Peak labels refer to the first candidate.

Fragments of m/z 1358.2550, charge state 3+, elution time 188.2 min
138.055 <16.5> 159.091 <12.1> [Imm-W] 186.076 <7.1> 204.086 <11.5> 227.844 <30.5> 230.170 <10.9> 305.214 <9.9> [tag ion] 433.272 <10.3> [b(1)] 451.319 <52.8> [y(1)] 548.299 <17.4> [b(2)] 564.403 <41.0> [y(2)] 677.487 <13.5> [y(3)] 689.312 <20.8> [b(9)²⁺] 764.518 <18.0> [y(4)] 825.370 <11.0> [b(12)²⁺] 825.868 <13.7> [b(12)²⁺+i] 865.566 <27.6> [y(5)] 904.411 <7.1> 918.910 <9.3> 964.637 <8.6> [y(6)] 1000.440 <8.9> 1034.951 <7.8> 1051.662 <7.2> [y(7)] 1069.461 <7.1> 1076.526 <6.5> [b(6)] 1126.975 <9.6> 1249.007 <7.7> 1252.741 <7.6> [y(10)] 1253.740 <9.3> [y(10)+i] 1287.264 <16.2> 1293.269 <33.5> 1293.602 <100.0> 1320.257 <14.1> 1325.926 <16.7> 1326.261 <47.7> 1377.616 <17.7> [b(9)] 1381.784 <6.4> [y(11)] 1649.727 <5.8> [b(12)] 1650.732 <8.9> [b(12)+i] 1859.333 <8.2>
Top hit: (tmtpro)-QDRENEEGDTGNWYS(ph)S(ph)DEDEGGSSVTSILK(tmtpro)
Estimated confidence: favoured
Runners-up: (tmtpro)-QDRENEEGDTGNWY(ph)SS(ph)DEDEGGSSVTSILK(tmtpro), outside chance; (tmtpro)-QDRENEEGDTGNWY(ph)S(ph)SDEDEGGSSVTSILK(tmtpro), outside chance
Localization is not certain.
Protein: Zinc finger CCCH domain-containing protein 4 (ZC3H4, Q9UPT8)
Neutral mass: 4071.743 Da

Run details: Source species: Homo sapiens. Sample conditions: method: TMTpro 18-plex, Orbitrap HCD MS2. Proteolysis was carried out with trypsin. Tandem mass spectra were obtained by HCD.